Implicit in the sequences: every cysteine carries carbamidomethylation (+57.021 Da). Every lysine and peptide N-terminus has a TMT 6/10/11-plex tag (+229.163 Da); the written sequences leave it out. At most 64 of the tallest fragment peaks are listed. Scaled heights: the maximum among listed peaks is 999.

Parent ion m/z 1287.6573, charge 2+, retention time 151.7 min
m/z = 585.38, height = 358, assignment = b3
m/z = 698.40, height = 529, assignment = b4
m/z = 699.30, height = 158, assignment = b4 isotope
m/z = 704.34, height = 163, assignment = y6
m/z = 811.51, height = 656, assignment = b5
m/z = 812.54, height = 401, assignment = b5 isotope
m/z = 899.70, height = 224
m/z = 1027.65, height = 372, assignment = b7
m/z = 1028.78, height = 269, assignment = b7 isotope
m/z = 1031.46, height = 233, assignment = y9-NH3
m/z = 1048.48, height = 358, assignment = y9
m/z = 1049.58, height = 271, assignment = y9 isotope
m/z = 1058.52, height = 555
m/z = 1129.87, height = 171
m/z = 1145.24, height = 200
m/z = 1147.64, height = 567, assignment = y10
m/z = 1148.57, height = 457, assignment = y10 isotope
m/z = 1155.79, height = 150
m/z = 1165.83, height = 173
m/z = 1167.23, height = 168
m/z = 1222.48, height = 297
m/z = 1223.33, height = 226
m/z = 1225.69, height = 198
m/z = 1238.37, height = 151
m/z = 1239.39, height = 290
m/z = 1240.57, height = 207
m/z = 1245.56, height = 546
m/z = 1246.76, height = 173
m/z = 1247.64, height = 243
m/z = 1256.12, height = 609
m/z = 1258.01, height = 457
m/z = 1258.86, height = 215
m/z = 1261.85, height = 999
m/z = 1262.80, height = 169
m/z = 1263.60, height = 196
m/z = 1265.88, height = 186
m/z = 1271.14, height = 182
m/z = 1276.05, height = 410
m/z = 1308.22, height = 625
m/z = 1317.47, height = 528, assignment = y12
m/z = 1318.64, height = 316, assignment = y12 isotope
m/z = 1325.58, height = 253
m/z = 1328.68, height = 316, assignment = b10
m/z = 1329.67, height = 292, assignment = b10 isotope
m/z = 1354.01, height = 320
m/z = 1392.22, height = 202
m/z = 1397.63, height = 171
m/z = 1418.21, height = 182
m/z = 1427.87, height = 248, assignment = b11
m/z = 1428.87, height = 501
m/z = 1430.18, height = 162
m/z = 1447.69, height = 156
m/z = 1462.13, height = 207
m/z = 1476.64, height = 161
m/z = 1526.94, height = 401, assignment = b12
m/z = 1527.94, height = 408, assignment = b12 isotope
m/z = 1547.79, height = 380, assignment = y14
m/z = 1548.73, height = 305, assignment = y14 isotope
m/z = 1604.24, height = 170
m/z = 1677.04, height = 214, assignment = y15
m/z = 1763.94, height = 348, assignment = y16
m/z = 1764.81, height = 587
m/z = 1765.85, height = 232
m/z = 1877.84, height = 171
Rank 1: INQLISETEAVVTNELEDGDR
Assignment confidence: confident
Other possibilities: n/a
Modified residues: only the fixed ones
Formula: C105[13C]4H181N28[15N]O42
Monoisotopic mass: 2573.3023 Da
Explained intensity: 43%
Cleavages seen: 10 of 20
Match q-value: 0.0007
From protein: Solute carrier family 53 member 1 (XPR1, Q9UBH6)
Location: 191-211
Taxon: Homo sapiens
Measured neutral mass: 2573.300 Da

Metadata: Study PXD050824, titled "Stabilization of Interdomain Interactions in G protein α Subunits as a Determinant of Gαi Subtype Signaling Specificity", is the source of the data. Taxonomy: Homo sapiens. The proteins had been digested by trypsin. Note that the data were acquired on Orbitrap Fusion with CID fragmentation. MS2 resolution: low (0.5 m/z tolerance).